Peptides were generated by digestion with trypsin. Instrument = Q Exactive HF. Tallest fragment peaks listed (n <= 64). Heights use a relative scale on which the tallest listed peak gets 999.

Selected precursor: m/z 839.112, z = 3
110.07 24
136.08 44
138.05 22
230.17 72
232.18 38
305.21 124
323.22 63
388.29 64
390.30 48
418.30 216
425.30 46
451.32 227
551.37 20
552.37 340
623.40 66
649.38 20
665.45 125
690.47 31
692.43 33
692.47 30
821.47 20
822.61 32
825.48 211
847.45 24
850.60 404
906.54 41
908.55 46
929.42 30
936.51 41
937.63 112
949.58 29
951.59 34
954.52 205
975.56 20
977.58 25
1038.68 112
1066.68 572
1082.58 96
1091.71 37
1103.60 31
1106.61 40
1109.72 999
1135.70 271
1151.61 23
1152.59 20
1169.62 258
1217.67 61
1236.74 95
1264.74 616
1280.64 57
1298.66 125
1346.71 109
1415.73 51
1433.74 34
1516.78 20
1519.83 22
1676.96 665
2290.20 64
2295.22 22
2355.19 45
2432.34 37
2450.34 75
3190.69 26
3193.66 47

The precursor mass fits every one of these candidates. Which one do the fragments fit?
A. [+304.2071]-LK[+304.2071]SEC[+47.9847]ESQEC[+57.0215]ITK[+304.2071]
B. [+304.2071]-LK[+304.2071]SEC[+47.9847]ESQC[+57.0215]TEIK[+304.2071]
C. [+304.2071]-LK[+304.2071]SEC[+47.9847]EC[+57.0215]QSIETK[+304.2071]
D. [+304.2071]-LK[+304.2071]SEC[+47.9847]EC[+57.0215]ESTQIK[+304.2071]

Answer: A

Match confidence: 90%
Fragment ions:
1066.68  b4
850.60  b2
552.37  y2
1169.62  y7
451.32  y1
418.30  b1
825.48  y4
954.52  y5
1298.66  y8
665.45  y3
305.21  whole tag
937.63  b3
1038.68  a4
1346.71  b6
1082.58  y6
1217.67  b5
1280.64  y8-H2O
1415.73  b7-H2O
390.30  a1
936.51  y5-H2O
1433.74  b7
822.61  a2
1151.61  y7-H2O
649.38  internal K[+304.2071]SE
1152.59  y7-NH3